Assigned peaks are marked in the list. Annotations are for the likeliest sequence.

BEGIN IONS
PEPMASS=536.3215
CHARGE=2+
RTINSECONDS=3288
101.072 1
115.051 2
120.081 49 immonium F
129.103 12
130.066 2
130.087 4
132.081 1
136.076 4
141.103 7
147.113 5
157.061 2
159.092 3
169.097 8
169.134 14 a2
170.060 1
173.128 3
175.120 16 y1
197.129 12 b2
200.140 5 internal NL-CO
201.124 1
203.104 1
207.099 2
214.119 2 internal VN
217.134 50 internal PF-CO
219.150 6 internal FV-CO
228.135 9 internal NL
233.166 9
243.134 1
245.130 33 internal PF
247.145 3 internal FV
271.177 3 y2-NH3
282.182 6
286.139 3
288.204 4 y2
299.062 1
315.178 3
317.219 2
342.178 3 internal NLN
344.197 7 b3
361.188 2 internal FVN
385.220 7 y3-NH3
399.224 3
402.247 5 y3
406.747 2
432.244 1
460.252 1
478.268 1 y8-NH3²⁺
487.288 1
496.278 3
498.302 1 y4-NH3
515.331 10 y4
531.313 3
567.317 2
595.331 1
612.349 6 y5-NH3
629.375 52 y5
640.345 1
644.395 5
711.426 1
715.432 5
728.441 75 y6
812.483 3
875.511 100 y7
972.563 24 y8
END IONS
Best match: VPFVNLNIR
Posterior probability: 0.99
Mods: none
Chemical formula: C50H82N14O12
Monoisotopic mass: 1070.6237 Da
Precursor mass error: +4.5 ppm
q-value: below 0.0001
Protein match: Flagellar biosynthetic protein FliP (fliP, A0AA87NS80)
Position in protein: 45-53
Further peaks fit a co-eluting peptide: FIPALVDAVK, charge 2, m/z 536.83; its peaks: y1 147.113, y3 317.219, y4 432.244, y5 531.313, y6 644.395, y7 715.432, y8 812.483

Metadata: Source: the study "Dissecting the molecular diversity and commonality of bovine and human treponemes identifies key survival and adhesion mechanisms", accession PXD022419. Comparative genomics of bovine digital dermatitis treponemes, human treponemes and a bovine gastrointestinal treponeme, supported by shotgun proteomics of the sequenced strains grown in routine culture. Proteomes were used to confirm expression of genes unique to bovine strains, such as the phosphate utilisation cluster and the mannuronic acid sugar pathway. Sample details: material: cell pellet. The enzyme used for digestion was trypsin. MS instrument: Q Exactive.